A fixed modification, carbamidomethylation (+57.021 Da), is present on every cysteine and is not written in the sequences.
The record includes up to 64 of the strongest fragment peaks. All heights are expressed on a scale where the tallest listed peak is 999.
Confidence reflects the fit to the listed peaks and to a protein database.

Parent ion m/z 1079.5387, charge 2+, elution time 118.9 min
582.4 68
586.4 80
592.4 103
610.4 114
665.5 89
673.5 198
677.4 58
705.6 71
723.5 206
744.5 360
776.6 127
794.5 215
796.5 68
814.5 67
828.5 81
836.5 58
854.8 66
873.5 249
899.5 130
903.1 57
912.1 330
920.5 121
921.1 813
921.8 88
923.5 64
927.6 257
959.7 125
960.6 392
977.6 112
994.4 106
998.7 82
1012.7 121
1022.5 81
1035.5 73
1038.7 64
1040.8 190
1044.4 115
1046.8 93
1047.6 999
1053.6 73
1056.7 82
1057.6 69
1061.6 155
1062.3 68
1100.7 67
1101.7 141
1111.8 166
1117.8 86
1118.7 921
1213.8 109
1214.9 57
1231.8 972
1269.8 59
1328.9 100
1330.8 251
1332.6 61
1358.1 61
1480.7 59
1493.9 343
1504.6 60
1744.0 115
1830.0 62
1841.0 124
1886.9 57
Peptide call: FGIPSYYVIASSEASSNLSR[+10.0083]
Estimated confidence: 99%
Modifications: a heavy SILAC label on R20; Formula: C90[13C]6H146N20[15N]4O32; Calculated monoisotopic mass: 2157.0618 Da; Error: +0.5 ppm; Species: Staphylococcus aureus; Measured neutral mass: 2157.063 Da; Stretches of unproven order: F1-G2, S5-Y6, S16-L18, S19-R20
Ions assigned:
586.4,y_5
673.5,y_6
744.5,y_7
873.5,y_8
960.6,y_9
1047.6,y_10
1118.7,y_11
1231.8,y_12
1330.8,y_13
1493.9,y_14
1744.0,y_16
1841.0,y_17
921.1,y_17++
977.6,y_18++
665.5,b_6
828.5,b_7
927.6,b_8
1040.8,b_9
1111.8,b_10
1886.9,b_18
1100.7,y_11-H2O
1213.8,y_12-H2O
912.1,y_17-H2O++
1022.5,b_9-H2O
899.5,a_8
1012.7,a_9
1214.9,y_12-H2O 13C

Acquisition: The sample material stems from Staphylococcus aureus subsp. aureus str. Newman. Proteins were subjected to digestion with trypsin. Precursor fragmentation: CID. MS2 resolution: low (0.5 m/z tolerance).